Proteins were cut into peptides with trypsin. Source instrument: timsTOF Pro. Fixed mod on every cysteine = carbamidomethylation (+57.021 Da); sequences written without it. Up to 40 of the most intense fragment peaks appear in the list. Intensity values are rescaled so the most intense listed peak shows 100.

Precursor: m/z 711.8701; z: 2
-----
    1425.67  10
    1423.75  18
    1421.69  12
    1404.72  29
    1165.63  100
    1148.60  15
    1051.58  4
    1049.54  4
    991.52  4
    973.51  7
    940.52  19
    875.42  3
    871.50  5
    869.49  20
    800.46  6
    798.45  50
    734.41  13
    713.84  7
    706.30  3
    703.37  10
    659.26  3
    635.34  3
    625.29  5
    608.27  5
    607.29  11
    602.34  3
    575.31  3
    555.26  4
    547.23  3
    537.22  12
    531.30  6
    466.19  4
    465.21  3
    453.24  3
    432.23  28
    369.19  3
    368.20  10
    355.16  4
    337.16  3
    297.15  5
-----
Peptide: QEPQAAPVAVPMGK
Conf.: 0.99
Chemical formula: C62H103N17O19S; Monoisotopic mass: 1421.7337 Da; Precursor error: -5.6 ppm; Backbone bonds with an ion: 8 of 13; Neutral mass: 1421.726 Da
Fragment assignments: 432.23 -> y4, 531.30 -> y5, 602.34 -> y6, 798.45 -> y8, 869.49 -> y9, 940.52 -> y10, 1165.63 -> y12, 355.16 -> b3, 625.29 -> b6, 991.52 -> b10, 1051.58 -> y11-17, 1148.60 -> y12-17, 465.21 -> b4-18, 466.19 -> b4-17, 537.22 -> b5-17, 607.29 -> b6-18, 608.27 -> b6-17, 875.42 -> b9-17, 973.51 -> b10-18, 703.37 -> p-17^2+, 368.20 -> internal PQAA